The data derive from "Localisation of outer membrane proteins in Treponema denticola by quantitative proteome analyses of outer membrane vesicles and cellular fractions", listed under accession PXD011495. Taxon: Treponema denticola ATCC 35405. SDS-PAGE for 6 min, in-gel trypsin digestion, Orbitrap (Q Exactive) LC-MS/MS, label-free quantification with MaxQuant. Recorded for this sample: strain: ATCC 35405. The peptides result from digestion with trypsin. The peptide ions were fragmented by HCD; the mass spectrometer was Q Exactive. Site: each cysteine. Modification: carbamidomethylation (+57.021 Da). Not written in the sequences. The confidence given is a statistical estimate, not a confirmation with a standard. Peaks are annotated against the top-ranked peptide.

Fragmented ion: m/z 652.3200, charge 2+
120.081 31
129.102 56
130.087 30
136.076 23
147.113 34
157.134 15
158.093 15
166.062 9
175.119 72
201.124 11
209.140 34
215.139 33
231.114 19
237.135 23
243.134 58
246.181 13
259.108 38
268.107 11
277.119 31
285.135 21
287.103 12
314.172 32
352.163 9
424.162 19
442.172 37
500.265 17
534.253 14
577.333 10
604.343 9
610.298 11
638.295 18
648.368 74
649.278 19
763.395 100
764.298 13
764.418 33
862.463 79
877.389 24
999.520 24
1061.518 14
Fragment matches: y1 = 175.119 | b2 = 243.134 | a2 = 215.139 | b3 = 314.172 | y7 = 877.389 | y5 = 649.278 | y1-17 = 158.093 | y4 = 534.253 | y9 = 1061.518
Assignment: LEAILN[Deamidated]DETER
Estimated confidence: very likely, 90%
PTMs: deamidation on N6; Chemical formula: C54H90N14O23; Bonds covered: 6 of 10; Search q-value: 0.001; From protein: Rhodanese-like domain protein (TDE_2591, Q73K26); Residues the ladder does not order: L1-E2, L5-N6, E8-E10